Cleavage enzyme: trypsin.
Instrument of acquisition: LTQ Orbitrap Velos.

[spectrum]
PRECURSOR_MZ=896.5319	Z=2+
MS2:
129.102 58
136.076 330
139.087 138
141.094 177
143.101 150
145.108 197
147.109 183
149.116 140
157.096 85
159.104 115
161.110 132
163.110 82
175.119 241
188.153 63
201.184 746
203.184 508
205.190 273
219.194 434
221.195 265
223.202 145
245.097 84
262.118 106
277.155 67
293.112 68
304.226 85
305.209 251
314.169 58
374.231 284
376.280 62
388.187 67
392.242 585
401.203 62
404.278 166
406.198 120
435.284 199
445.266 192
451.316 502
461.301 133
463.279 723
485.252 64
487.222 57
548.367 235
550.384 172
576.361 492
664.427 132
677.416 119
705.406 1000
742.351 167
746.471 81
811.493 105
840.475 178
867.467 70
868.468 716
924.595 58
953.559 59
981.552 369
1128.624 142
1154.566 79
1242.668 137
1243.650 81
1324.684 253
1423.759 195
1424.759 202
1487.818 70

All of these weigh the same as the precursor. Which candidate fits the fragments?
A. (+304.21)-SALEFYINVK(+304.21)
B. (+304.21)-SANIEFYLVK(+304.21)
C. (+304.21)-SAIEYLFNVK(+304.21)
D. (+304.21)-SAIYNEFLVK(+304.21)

C = (+304.21)-SAIEYLFNVK(+304.21). For the b and y ions, the match counts are 9 for A, 5 for B, 12 for C and 6 for D.

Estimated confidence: 99%
Peak assignments: 136.076 -> Y immonium, 262.118 -> internal FN, 277.155 -> internal YL, 293.112 -> internal EY, 305.209 -> whole tag, 314.169 -> internal AIE, 388.187 -> internal IEY-H2O, 392.242 -> b1, 406.198 -> internal IEY, 435.284 -> a2, 445.266 -> b2-H2O, 451.316 -> y1, 463.279 -> b2, 548.367 -> a3, 550.384 -> y2, 576.361 -> b3, 664.427 -> y3, 705.406 -> b4, 811.493 -> y4, 840.475 -> a5, 868.468 -> b5, 953.559 -> a6, 981.552 -> b6, 1128.624 -> b7, 1242.668 -> b8